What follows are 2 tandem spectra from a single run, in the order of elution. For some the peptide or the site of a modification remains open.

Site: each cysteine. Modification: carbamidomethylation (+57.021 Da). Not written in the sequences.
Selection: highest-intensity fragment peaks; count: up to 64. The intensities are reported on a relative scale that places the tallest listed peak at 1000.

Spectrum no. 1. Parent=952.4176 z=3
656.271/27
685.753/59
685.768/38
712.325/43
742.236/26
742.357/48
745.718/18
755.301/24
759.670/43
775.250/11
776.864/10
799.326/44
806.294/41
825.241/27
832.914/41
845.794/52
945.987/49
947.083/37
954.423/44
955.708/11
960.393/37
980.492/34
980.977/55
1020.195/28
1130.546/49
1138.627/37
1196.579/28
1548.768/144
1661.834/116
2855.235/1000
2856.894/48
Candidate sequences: not identified

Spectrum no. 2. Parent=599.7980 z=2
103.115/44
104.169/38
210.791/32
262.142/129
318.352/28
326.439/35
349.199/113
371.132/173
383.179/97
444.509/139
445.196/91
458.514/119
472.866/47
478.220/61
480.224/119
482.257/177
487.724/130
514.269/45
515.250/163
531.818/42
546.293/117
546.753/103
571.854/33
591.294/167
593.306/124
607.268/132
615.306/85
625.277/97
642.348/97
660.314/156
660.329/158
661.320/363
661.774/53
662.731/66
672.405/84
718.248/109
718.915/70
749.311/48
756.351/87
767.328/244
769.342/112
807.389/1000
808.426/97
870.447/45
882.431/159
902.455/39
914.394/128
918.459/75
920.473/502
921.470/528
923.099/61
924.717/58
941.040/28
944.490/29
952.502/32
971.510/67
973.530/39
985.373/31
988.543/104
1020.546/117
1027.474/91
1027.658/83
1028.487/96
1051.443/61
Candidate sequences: no reliable match

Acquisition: The sample derives from Homo sapiens. Sample conditions: strain: HEK293T; material: cell lysate; extract: TiO2 phosphopeptide enrichment. The protease here was trypsin.